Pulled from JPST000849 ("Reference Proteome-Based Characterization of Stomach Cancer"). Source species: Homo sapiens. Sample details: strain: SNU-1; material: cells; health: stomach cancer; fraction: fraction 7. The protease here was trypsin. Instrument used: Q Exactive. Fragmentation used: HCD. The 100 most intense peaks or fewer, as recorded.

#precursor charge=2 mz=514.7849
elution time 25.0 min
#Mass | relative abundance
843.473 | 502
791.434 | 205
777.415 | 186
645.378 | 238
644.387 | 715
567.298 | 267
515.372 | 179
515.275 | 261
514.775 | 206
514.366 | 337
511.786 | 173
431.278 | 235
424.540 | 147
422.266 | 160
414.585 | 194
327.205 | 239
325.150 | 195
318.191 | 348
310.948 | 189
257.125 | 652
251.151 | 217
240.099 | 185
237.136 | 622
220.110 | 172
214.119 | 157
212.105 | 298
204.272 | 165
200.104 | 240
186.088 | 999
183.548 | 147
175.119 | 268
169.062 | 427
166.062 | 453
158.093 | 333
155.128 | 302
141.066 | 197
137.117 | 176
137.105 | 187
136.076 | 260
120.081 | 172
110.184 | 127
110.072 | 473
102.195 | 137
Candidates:
1) ANAQAAALYK(+8) (very strong, 99%)
PTMs: a heavy SILAC label on K10; Chemical formula: C39[13C]6H73N11[15N]2O14; Calculated monoisotopic mass: 1027.5542 Da; Error: +1.0 ppm; Cleavages seen: 6 of 9; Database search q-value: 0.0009; Residues whose order the peaks leave open: A1-N2
What each peak is:
136.076 → Y immonium
137.117 → y1-H2O
155.128 → y1
158.093 → a2
169.062 → b2-NH3
186.088 → b2
200.104 → int AQ
214.119 → int AAA
240.099 → b3-NH3
257.125 → b3
318.191 → y2
327.205 → int AAAL
431.278 → y3
644.387 → y6